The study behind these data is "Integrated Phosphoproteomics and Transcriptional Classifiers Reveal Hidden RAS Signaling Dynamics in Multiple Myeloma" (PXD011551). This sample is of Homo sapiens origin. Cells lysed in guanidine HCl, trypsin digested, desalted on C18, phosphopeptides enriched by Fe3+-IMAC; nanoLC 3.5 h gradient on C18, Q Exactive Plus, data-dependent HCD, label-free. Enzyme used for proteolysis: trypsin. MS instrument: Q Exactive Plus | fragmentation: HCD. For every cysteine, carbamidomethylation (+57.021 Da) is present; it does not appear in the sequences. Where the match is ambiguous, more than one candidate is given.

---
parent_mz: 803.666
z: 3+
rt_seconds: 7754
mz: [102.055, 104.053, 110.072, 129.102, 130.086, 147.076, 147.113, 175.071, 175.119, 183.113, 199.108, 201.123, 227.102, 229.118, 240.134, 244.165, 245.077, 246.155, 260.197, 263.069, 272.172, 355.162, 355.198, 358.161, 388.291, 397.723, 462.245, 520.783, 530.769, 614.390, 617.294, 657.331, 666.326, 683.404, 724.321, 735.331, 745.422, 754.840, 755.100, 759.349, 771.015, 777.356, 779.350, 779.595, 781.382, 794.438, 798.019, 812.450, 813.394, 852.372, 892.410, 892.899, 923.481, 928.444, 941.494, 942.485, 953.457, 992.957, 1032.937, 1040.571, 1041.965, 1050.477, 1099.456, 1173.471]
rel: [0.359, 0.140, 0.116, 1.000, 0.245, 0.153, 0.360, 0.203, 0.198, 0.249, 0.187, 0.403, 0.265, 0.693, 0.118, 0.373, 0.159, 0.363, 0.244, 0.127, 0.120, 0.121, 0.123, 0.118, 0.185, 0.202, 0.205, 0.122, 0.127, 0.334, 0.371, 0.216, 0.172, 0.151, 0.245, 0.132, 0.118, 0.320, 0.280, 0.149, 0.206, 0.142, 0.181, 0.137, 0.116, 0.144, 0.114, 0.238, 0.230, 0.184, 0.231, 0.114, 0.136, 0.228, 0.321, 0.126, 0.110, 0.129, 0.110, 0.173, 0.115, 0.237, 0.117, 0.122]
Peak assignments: 129.102 is y1-H2O+; 229.118 is b2+; 201.123 is a2+; 147.113 is y1+; 102.055 is immonium E; 614.390 is y5+; 941.494 is y8-H3PO4+; 130.086 is y1-NH3+; 260.197 is y2+; 812.450 is y7-H3PO4+; 892.410 is y7-H2O+; 388.291 is y3+; 1040.571 is y9-H3PO4+; 683.404 is y6-H3PO4+; 104.053 is immonium M; 355.198 is internal-PEK; 520.783 is y9-H3PO4++; 1173.471 is b10-H3PO4+; 358.161 is b3+; 1099.456 is y18-H3PO4++; 781.382 is y6+
Proposed peptide: IDENS[+79.9663]DKEMEVEES[+79.9663]PEKIK
ID confidence: confident
Modified residues: phosphorylation on S5 and phosphorylation on S14
Theoretical neutral mass: 2407.9743 Da
Share of listed intensity explained: 42%
Backbone bonds with an ion: 7 of 18
Protein's organism: Homo sapiens
Observed mass: 2407.976 Da
Residues the ladder does not order: I1-D2, N4-E13, P15-E16